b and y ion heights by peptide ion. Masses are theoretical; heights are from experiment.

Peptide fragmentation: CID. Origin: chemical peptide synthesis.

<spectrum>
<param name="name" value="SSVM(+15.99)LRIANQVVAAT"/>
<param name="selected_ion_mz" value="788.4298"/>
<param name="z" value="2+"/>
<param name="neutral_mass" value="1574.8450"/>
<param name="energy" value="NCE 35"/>
<mzs>361.208 460.277 494.766 558.795 588.335 608.329 651.864 657.864 690.360 693.382 701.398 702.378 728.901 744.914 773.415 803.444 874.482 886.499 988.524 1042.600 1116.583 1215.651 1314.720 1385.757</mzs>
<intensities>3 2 1 4 2 19 1 48 4 56 6 6 100 3 2 3 12 2 4 2 8 13 12 2</intensities>
<ion>"y4" "y5" "b9 2+" "b10 2+" "y6" "b11 2+" "y12 2+" "b12 2+" "b6" "b13 2+" "y13 2+" "y7" "b14 2+" "y14 2+" "y8" "b7" "b8" "y9" "b9" "y10" "b10" "b11" "b12" "b13"</ion>
</spectrum>

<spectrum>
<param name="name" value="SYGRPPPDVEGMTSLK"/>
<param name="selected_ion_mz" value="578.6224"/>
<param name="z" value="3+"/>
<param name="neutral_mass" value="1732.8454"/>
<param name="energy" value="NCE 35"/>
<mzs>224.642 251.103 329.669 347.229 378.195 383.194 432.728 435.709 448.277 464.225 485.243 549.764 561.278 635.821 636.339 643.795 694.319 713.872 742.382 755.383 765.381 794.377 823.914 864.450 870.410 969.479 979.477 1076.529</mzs>
<intensities>1 5 2 3 3 1 6 5 4 12 29 27 7 13 41 3 3 2 100 4 19 3 3 3 8 5 2 2</intensities>
<ion>"y4 2+" "b2" "b6 2+" "y3" "b7 2+" "y7 2+" "y8 2+" "b8 2+" "y4" "b4" "b9 2+" "b10 2+" "b5" "y12 2+" "y6" "b12 2+" "b13 2+" "y13 2+" "y14 2+" "b7" "y7" "b15 2+" "y15 2+" "y8" "b8" "b9" "y9" "y10"</ion>
</spectrum>

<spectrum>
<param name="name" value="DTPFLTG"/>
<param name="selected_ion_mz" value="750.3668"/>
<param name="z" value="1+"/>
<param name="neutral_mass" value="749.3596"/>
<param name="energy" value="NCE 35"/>
<mzs>461.203 534.292 574.287 635.340 675.335</mzs>
<intensities>12 100 98 1 86</intensities>
<ion>"b4" "y5" "b5" "y6" "b6"</ion>
</spectrum>

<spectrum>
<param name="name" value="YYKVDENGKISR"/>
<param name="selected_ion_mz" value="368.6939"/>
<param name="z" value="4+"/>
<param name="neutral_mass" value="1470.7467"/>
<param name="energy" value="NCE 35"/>
<mzs>262.151 280.679 327.134 335.166 337.701 339.849 375.235 382.547 402.222 436.902 459.736 509.270</mzs>
<intensities>2 2 2 2 3 1 3 18 4 100 11 18</intensities>
<ion>"y2" "y5 2+" "b2" "b5 2+" "y6 2+" "y9 3+" "y3" "y10 3+" "y7 2+" "y11 3+" "y8 2+" "y9 2+"</ion>
</spectrum>